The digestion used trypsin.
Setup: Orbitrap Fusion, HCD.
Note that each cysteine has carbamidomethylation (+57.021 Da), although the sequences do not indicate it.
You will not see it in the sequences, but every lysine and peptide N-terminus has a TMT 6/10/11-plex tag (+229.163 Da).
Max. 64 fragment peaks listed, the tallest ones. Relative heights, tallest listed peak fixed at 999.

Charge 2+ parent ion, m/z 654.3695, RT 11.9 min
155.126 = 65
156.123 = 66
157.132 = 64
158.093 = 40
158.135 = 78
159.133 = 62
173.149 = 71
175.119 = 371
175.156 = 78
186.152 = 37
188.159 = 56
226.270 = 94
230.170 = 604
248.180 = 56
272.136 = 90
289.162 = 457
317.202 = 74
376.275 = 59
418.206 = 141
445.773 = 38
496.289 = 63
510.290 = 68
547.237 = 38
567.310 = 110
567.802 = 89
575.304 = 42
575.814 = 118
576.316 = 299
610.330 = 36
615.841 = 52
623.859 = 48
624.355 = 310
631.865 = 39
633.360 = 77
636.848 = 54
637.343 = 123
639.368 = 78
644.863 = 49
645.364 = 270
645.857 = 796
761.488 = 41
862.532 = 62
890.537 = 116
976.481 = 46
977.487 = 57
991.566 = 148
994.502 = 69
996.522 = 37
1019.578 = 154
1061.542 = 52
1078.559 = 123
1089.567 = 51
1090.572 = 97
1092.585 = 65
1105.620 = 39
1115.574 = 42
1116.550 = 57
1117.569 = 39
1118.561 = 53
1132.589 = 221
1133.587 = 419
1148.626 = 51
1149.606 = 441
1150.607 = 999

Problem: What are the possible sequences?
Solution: SSKEENR
Posterior probability: 95%

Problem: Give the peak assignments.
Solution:
prec-NH3++: 645.857
tag ion: 230.170
y2: 289.162
y1: 175.119
prec-H2O++: 645.364
b5: 1019.578
y3: 418.206
b4: 890.537
b6++: 567.310
y2-NH3: 272.136
b1: 317.202
b5++: 510.290
b3: 761.488
y1-NH3: 158.093
b4++: 445.773
y4: 547.237

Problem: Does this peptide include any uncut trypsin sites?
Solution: 1 altogether: after K3.

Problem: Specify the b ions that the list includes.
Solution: b1, b3, b4, b5 and b6.

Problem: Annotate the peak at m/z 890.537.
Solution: m/z 890.537 is identified as b4, representing the first 4 residues (SSKE), charge 1+.